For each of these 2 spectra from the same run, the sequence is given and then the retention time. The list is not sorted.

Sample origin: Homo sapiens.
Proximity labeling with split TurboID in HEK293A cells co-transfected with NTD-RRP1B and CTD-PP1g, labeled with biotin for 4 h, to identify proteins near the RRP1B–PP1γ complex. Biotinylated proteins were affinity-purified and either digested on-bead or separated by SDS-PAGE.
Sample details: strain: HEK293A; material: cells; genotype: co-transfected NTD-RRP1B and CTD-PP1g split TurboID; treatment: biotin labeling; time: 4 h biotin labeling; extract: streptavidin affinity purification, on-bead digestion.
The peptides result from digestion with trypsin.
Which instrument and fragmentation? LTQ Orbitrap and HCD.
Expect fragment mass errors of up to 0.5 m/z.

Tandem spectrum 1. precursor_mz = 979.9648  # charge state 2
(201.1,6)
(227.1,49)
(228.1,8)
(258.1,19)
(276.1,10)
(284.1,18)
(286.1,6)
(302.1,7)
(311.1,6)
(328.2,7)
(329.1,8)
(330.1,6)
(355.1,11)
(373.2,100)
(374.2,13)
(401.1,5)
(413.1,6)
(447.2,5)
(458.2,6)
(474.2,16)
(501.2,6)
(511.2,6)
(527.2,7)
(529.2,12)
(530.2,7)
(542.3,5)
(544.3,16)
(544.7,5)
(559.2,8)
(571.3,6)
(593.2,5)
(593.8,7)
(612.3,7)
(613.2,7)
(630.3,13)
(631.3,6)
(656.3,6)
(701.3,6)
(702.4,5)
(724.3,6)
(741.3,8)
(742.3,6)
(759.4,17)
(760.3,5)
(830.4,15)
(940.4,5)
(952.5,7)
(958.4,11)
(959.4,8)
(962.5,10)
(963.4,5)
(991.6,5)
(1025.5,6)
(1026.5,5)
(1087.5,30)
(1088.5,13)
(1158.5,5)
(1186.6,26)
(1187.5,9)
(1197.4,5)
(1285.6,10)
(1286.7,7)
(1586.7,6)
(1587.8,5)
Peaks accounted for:
- y3 +EGA, 276.1
- y4 +P, 373.2
- y5 +T, 474.2
- b3 +KAE, 329.1
- b4 +E, 458.2
- b5 +A, 529.2
- b6 +T, 630.3
- b7 +E, 759.4
- b8 +A, 830.4
- b9 +Q, 958.4
- b10 +E, 1087.5
- b10++, 544.3
- b11 +V, 1186.6
- b11++, 593.8
- b12 +V, 1285.6
- b15 +EAT, 1586.7
- y3-H2O, 258.1
- y4-H2O, 355.1
- y6-H2O, 527.2
- y7-H2O, 656.3
- b3-H2O, 311.1
- b5-H2O, 511.2
- b6-H2O, 612.3
- b6-NH3, 613.2
- b7-H2O, 741.3
- b9-H2O, 940.4
- a5, 501.2
- a11, 1158.5
- y4 iso1, 374.2
- b6 iso1, 631.3
- b7 iso1, 760.3
- b9 iso1, 959.4
- b10 iso1, 1088.5
- b11 iso1, 1187.5
- b12 iso1, 1286.7
- b15 iso1, 1587.8
Leading candidate: KAEEATEAQEVVEATPEGA (0.99)
RT (min): 30.0

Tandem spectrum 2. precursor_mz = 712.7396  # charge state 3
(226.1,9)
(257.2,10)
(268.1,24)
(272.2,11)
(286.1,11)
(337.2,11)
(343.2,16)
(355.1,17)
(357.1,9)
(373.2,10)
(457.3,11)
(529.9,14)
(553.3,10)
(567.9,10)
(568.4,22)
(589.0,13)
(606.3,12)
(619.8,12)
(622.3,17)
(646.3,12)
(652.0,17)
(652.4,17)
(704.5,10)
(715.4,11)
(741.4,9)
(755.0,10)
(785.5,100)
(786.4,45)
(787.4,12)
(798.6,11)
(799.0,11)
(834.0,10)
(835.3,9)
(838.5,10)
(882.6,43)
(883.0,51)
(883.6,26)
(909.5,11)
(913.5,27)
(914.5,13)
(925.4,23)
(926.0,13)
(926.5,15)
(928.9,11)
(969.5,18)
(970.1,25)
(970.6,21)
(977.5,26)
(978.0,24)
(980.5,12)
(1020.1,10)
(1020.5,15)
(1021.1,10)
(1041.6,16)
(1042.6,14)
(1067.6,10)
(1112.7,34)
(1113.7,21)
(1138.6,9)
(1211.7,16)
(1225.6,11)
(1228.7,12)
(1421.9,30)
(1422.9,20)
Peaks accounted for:
- y2 +PR, 272.2
- y7, 785.5
- y8 +K, 913.5
- y9 +K, 1041.6
- y10 +A, 1112.7
- y11 +V, 1211.7
- y11++, 606.3
- y13 +PL, 1421.9
- y14++ +S, 755.0
- y15++ +S, 798.6
- y16++ +A, 834.0
- y18++ +SP, 926.0
- y19++ +S, 969.5
- y20++ +T, 1020.5
- b3 +PTS, 286.1
- b8, 715.4
- b10 +PL, 925.4
- b3-H2O, 268.1
- b4-H2O or y3-H2O, 355.1
- b4 or y3, 373.2
- y4-NH3 or y8++, 457.3
- y17+++ or b18+++, 589.0
- y17++ or b18++, 882.6
- y7 iso1, 786.4
- y8 iso1, 914.5
- y10 iso1, 1113.7
- y13 iso1, 1422.9
Leading candidate: PTSSPASSPLVAKKPLTTTPR (0.99)
RT (min): 20.1